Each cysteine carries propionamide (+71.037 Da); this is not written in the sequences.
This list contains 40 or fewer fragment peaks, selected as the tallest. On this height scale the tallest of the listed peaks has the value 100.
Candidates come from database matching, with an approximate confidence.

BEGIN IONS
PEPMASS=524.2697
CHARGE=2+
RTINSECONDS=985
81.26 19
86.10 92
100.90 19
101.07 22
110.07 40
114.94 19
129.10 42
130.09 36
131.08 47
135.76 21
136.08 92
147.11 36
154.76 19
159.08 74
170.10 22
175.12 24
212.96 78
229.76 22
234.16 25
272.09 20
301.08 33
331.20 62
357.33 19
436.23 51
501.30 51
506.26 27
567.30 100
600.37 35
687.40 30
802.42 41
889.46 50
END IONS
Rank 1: ASSDSVAVSPK - confident
Calculated monoisotopic mass: 1046.5244 Da
Matched intensity: 44%
Cleavages seen: 7 of 10
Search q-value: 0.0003
Taxon: Bos taurus
Neutral mass: 1046.525 Da
Order taken from the database: A1-S2, A7-V8, S9-P10
Identified fragments: y1 = 147.11, y3 = 331.20, y5 = 501.30, y6 = 600.37, y7 = 687.40, y8 = 802.42, y9 = 889.46, b2 = 159.08, y1-H2O = 129.10, y1-NH3 = 130.09, y9-H2O²⁺ = 436.23, a2 = 131.08

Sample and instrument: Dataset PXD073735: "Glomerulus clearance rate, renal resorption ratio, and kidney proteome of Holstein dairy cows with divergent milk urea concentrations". This sample is of Bos taurus origin. Conditions of this sample: strain: German Holstein; material: kidney cortex and medulla; medium: total mixed ration, 15% crude protein. Digest: trypsin. Spectra were acquired on Q Exactive HF.